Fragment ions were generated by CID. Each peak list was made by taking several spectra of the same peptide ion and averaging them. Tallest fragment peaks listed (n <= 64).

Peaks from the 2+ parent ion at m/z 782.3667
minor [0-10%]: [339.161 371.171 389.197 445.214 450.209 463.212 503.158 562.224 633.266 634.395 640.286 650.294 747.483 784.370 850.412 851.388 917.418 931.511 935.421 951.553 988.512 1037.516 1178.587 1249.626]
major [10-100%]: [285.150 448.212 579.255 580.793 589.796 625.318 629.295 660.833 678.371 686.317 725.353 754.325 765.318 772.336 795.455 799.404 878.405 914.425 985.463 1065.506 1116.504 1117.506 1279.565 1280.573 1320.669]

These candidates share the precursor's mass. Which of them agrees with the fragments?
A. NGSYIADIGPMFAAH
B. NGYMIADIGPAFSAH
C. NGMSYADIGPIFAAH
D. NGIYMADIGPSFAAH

Option D: NGIYMADIGPSFAAH. Matching the b and y ions to the spectrum gives 3 for A, 11 for B, 2 for C and 17 for D.

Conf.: confident
Annotation: 285.150 -> b3 | 445.214 -> y4 | 448.212 -> b4 | 562.224 -> b5-NH3 | 579.255 -> b5 | 629.295 -> y6 | 633.266 -> b6-NH3 | 640.286 -> y12 2+ | 650.294 -> b6 | 686.317 -> y7 | 725.353 -> y14 2+ | 765.318 -> b7 | 799.404 -> y8 | 850.412 -> a8 | 878.405 -> b8 | 914.425 -> y9 | 917.418 -> b9-H2O | 935.421 -> b9 | 985.463 -> y10 | 1116.504 -> y11 | 1117.506 -> y11 isotope | 1279.565 -> y12 | 1280.573 -> y12 isotope